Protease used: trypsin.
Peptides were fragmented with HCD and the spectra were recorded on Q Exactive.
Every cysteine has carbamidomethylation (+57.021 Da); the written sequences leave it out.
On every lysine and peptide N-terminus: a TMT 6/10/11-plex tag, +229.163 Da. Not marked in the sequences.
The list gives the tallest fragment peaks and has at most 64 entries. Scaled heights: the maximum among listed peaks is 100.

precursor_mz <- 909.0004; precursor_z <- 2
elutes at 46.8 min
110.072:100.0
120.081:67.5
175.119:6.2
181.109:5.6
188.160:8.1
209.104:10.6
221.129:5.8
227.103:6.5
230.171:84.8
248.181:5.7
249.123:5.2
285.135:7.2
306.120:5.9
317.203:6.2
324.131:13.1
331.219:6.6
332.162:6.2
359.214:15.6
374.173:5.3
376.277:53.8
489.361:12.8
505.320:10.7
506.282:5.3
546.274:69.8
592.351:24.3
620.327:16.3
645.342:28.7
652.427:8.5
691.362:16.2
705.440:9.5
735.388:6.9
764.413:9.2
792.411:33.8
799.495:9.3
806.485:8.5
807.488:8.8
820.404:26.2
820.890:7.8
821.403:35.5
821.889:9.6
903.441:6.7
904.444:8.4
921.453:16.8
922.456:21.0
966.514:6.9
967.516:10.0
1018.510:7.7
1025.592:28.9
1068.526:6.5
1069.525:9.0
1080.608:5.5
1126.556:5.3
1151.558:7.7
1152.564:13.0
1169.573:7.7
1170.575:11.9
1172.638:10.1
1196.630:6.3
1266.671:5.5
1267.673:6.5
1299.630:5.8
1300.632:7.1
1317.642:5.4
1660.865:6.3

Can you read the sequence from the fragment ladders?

From precursor m/z 909.0004 and charge 2+, the neutral mass comes to 1815.986 Da.

We read the y series from the C-terminus, starting from water plus a proton (19.018):
y1 376.277: +357.259 = K(+229.16)
y2 489.361: +113.084 = L/I
y3 652.427: +163.066 = Y
y4 799.495: +147.068 = F
y6 1025.592: +226.097 = a mass that would fit E + P
Step from the final y ion to the whole peptide (MH+): 791.40 = residues not identified by this step

b-ion series, N-terminus onward, starting at 1.007 (a proton):
b1 317.203: +316.196 = S with the terminal +229.16
b3 546.274: +229.071 = a mass that would fit D + N
b4 645.342: +99.068 = V
b5 792.411: +147.069 = F
b7 1018.510: +226.099 = a mass that would fit E + P

Putting the steps together: S[gap 229.071]VF[gap 226.099]FYLK. This is not a full sequence. L = Leu or Ile.

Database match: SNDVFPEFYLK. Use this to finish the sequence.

ND weighs 229.070, for the gap of 229.071.
PE weighs 226.095, for the gap of 226.099.
Whole peptide: calculated 1815.981 Da, measured 1815.986.

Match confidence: 99%
Fragment matches:
120.08 → F immonium
230.17 → intact tag
317.20 → b1
374.17 → int(FPE)
376.28 → y1
489.36 → y2
546.27 → b3
645.34 → b4
652.43 → y3
764.41 → a5
792.41 → b5
799.50 → y4
1018.51 → b7
1025.59 → y6